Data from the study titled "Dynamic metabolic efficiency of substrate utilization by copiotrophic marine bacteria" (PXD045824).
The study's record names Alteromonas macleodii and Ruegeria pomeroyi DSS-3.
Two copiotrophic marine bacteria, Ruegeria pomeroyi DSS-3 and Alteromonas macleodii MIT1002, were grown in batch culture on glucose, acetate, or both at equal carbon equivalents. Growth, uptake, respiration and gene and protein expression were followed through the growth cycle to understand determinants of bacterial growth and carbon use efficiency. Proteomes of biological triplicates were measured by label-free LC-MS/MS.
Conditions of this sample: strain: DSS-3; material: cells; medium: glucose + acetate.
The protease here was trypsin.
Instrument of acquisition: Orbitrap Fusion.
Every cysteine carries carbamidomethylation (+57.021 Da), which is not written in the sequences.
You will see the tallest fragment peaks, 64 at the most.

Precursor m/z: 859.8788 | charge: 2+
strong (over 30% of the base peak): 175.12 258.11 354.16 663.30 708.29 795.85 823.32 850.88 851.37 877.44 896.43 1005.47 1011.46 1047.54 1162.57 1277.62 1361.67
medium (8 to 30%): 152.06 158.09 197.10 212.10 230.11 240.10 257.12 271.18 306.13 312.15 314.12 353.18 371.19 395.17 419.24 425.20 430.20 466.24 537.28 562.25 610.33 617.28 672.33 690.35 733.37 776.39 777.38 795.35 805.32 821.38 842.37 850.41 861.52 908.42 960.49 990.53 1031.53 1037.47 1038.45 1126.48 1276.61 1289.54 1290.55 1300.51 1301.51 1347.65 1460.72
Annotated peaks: y1 at 175.12, y3 at 419.24, y6 at 733.37, y7 at 896.43, y8 at 1011.46, y9 at 1126.48, y10 at 1289.54, y13^2 at 795.35, b4 at 430.20, b6 at 708.29, b7 at 823.32, b11 at 1300.51, y1-17 at 158.09, y2-17 at 271.18, b7-18 at 805.32, precursor-18^2 at 850.88, y13^2 M+1 at 795.85, precursor-18^2 M+1 at 851.37, y10 M+1 at 1290.55, b11 M+1 at 1301.51
Leading candidate: ESGRYDDYGQEMLR
Confidence: confident, 99%
Modifications: none | Calculated monoisotopic mass: 1717.7366 Da | Precursor error: +3.7 ppm | Intensity explained: 42% | Bonds covered: 8 of 13 | Source protein: Proline--tRNA ligase (proS, Q5LUD3) | Organism: Ruegeria pomeroyi | Observed mass: 1717.743 Da | Order not fixed by the main ion series: S2-R4, G9-E11, M12-L13
Probably mixed in: QELANDGITITNTGDR/2 at m/z 859.42, with b2 at 258.11, b3 at 371.19, y5 at 562.25, y6 at 663.30, y7 at 776.39, y8 at 877.44, y10 at 1047.54, y11 at 1162.57, y12 at 1276.61, y13 at 1347.65, y14 at 1460.72